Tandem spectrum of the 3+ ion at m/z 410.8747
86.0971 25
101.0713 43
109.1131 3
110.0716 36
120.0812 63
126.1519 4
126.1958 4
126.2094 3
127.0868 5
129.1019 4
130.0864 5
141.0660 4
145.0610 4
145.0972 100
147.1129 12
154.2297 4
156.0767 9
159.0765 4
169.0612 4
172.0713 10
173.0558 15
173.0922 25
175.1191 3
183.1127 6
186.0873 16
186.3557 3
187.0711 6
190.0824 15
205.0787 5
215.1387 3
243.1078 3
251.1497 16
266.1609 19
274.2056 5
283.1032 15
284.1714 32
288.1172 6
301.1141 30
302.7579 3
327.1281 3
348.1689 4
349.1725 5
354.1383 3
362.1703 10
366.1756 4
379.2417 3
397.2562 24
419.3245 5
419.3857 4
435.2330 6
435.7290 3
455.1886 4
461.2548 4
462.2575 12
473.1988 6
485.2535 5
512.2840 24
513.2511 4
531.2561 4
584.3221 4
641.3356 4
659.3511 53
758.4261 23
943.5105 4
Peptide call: TADGQVFDLHK
Reliability: very strong
Modifications: none
Elemental formula: C54H83N15O18
Mass error: -1.4 ppm
Matched intensity: 78%
Bond coverage: 8 of 10
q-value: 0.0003
Taxon: Drosophila melanogaster
Neutral mass: 1229.602 Da
Peak annotations: 86.0971 [immonium L/I] | 101.0713 [immonium Q] | 110.0716 [immonium H] | 120.0812 [immonium F] | 129.1019 [y1-18] | 130.0864 [y1-17] | 145.0610 [DG-28 internal] | 145.0972 [a2] | 147.1129 [y1] | 159.0765 [AD-28 internal] | 173.0558 [DG internal] | 173.0922 [b2] | 186.0873 [GQ internal] | 187.0711 [AD internal] | 251.1497 [LH internal] | 266.1609 [y2-18] | 284.1714 [y2] | 288.1172 [b3] | 301.1141 [DGQ internal] | 327.1281 [b4-18] | 362.1703 [VFD internal] | 366.1756 [DLH internal] | 397.2562 [y3] | 435.2330 [y7-17^2+] | 455.1886 [b5-18] | 473.1988 [b5] | 512.2840 [y4] | 641.3356 [y5-18] | 659.3511 [y5] | 758.4261 [y6]

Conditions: Organism(s): Drosophila melanogaster. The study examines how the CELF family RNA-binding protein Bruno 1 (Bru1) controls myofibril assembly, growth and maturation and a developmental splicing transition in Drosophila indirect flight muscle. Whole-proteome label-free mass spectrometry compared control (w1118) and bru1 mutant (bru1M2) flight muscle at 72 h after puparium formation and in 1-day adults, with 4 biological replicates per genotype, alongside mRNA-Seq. The sample: material: flight muscle. Digested with trypsin. Acquisition: HCD on Q Exactive HF.